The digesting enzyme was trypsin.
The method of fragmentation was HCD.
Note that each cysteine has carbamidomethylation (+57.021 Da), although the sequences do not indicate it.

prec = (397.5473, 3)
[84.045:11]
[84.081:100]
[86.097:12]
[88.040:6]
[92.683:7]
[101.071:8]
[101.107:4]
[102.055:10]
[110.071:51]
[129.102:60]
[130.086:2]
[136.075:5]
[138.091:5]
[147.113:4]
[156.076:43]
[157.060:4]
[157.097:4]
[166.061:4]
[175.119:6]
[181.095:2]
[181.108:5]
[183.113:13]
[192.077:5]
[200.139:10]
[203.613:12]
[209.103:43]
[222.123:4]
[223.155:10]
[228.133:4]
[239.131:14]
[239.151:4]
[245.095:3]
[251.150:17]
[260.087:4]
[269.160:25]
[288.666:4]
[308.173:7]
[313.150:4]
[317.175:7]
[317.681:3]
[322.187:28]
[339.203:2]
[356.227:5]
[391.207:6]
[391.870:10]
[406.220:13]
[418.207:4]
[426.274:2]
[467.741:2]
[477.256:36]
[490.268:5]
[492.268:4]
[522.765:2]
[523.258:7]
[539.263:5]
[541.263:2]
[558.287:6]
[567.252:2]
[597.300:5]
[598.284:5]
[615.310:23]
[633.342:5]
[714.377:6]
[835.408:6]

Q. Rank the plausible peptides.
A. KQVSDGVAHIH (confidence 99%)

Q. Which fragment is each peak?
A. 84.05 (Imm-Q-NH3), 84.08 (Imm-K-NH3), 86.10 (Imm-L/I), 88.04 (Imm-D), 101.07 (Imm-Q), 101.11 (a1), 110.07 (Imm-H), 129.10 (GV-CO internal), 156.08 (y1), 157.10 (GV internal), 181.11 (AH-CO internal), 200.14 (QV-CO internal), 203.61 (y3++), 209.10 (AH internal), 228.13 (QV internal), 239.13 (y4++), 239.15 (b2-H2O), 251.15 (y2-H2O), 260.09 (SDG internal), 269.16 (y2), 288.67 (y5++), 308.17 (VAH internal), 317.18 (y6++), 322.19 (AHI internal), 339.20 (b3-NH3), 356.23 (b3), 391.87 (prec-NH3+++), 406.22 (y3), 418.21 (y8++), 467.74 (y9++), 477.26 (y4), 522.77 (y10-H2O++), 523.26 (y10-NH3++), 541.26 (b5-NH3), 558.29 (b5), 597.30 (b6-H2O), 598.28 (b6-NH3), 615.31 (b6), 633.34 (y6), 714.38 (b7), 835.41 (y8)

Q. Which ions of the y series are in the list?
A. y1, y2, y3, y4, y5, y6, y8 and y9.

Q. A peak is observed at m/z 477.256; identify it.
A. m/z 477.256 is labelled y4, which refers to the last 4 residues (AHIH), charge 1+.

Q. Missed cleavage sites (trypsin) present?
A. 1 missed: after K1.

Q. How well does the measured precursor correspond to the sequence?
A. The theoretical value, m/z 397.5474, yields a relative error of -0.3 ppm.